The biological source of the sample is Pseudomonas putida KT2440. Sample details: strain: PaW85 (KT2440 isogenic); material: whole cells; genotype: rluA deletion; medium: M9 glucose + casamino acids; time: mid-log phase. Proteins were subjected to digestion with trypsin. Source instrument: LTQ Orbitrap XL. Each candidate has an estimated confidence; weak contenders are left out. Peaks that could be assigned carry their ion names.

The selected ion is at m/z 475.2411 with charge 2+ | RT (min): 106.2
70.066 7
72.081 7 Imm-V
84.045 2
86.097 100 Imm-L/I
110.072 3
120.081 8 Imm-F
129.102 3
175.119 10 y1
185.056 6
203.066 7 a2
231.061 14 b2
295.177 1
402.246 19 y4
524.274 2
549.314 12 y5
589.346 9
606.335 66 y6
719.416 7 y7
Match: DDIGFGVAR
Probability: 99%
Modifications: none
Calculated mass: 948.4665 Da
Intensity explained: 88%
Protein match: Carbohydrate-selective porin (oprB-I, Q88P34)
Protein positions: 357-365
Observed mass: 948.468 Da
Residues whose order the peaks leave open: G6-A8